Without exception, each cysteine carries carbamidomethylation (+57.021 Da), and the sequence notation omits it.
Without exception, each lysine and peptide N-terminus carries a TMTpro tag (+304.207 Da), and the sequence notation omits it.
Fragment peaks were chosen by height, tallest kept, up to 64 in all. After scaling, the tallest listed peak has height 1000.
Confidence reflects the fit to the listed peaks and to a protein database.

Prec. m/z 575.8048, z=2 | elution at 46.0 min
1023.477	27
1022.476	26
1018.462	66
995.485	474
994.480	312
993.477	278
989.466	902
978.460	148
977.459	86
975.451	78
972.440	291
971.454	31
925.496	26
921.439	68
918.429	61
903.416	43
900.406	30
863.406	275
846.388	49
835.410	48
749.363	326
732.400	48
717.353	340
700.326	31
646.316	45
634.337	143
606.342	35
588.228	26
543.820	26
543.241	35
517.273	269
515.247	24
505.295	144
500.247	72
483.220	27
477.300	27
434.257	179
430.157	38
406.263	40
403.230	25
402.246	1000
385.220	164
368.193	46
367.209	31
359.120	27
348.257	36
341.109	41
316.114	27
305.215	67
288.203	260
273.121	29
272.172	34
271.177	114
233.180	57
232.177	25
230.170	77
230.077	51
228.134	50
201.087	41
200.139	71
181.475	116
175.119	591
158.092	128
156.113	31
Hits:
  EAEDNIR, weak
  EAEDNLR, weak
Precursor neutral mass: 1149.595 Da
Peak identities (best match): y1+ = 175.12, y2+ = 288.20, y3+ = 402.25, y4+ = 517.27, y5+ = 646.32, y6+ = 717.35, b1+ = 434.26, b2+ = 505.30, b3+ = 634.34, b4+ = 749.36, b5+ = 863.41, y1-NH3+ = 158.09, y2-NH3+ = 271.18, y3-NH3+ = 385.22, y4-NH3+ = 500.25, y6-NH3+ = 700.33, b5-NH3+ = 846.39, a1+ = 406.26, a2+ = 477.30, a3+ = 606.34, a5+ = 835.41, internal NI-CO = 200.14, internal AE = 201.09, internal NI = 228.13, internal DN = 230.08, internal AED = 316.11, internal EDN-H2O = 341.11, internal EDN = 359.12, internal AEDN = 430.16, whole tag = 305.22

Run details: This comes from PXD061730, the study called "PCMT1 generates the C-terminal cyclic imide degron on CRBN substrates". Organisms in this study: Homo sapiens and Mus musculus. Sample conditions: run type: fraction series; material: hippocampus; tmt channels: wild type and Crbn knockout mice (4 each); fraction: 14. Protease for the digest: trypsin. MS2 spectra: HCD, acquired on Orbitrap Eclipse.